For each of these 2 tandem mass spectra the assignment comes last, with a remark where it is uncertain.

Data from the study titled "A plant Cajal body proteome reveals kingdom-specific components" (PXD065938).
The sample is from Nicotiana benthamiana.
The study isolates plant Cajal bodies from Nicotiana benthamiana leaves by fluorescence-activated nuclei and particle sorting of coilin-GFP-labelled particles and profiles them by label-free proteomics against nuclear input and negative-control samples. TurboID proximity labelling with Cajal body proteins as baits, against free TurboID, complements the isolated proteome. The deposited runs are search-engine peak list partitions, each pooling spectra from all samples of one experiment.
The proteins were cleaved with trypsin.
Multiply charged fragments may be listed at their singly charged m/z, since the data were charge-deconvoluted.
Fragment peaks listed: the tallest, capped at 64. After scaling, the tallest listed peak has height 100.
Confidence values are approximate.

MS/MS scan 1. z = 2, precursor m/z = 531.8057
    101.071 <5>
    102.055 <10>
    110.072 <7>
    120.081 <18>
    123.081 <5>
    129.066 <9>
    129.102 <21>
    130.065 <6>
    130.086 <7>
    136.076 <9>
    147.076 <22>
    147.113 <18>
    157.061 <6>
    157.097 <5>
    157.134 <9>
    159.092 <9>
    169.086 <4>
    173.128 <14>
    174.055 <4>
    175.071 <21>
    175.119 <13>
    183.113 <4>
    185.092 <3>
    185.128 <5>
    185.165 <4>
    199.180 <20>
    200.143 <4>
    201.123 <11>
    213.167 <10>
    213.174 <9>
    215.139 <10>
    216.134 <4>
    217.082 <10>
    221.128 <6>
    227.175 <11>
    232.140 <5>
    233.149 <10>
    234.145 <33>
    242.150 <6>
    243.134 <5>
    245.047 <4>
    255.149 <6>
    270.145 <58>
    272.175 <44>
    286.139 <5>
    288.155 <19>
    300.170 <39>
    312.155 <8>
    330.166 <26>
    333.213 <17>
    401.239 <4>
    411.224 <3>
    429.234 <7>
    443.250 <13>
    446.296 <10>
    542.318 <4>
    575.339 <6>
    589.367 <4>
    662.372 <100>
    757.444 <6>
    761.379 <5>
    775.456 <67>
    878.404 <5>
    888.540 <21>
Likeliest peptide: SSLLSELVSK, probability 65%; SSILSELVSK, probability 30%
Identified fragments (first sequence): 662.372 y6, 775.456 y7, 270.145 b3-H2O, 234.145 y2, 330.166 int LSE, 147.076 a2, 888.540 y8, 129.102 y1-H2O, 175.071 b2, 199.180 int LL-CO, 288.155 b3, 147.113 y1, 333.213 y3, 173.128 int SL-CO, 443.250 int LLSE, 227.175 int LL, 201.123 int SL, 215.139 int EL-CO, 102.055 immonium E, 446.296 y4, 217.082 int SE, 312.155 int LSE-H2O, 130.086 y1-NH3, 429.234 int SELV, 575.339 y5, 757.444 y7-H2O, 157.061 b2-H2O, 243.134 int EL, 183.113 int SL-H2O, 216.134 y2-H2O, 401.239 b4

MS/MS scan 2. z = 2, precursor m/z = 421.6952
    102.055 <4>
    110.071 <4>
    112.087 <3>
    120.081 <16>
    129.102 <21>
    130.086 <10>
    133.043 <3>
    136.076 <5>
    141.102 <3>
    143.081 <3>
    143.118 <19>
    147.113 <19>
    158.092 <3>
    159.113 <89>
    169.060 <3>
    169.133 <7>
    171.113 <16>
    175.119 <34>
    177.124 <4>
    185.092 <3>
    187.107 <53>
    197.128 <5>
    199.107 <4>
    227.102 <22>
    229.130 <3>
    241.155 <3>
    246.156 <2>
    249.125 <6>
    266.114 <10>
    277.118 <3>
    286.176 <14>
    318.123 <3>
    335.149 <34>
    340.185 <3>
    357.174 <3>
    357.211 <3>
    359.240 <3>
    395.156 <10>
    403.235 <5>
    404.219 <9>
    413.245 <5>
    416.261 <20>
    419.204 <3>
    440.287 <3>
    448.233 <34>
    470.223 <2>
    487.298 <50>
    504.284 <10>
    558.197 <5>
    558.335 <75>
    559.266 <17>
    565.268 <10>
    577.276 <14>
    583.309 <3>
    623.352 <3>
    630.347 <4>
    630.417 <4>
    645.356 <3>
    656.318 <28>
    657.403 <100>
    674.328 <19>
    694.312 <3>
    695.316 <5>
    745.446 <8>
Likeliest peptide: (pyro)-QGPELC(cam)R, probability 50%; (pyro)-QGPEIC(cam)R, probability 50%
Identified fragments (first sequence): 175.119 y1, 448.233 y3, 335.149 y2, 656.318 y5-H2O, 674.328 y5, 559.266 y4-H2O, 577.276 y4, 395.156 b4, 266.114 b3, 102.055 immonium E, 158.092 y1-NH3, 357.174 y6-H2O++, 340.185 int PEL, 318.123 y2-NH3, 169.060 b2, 133.043 immonium C(cam), 112.087 immonium R-NH3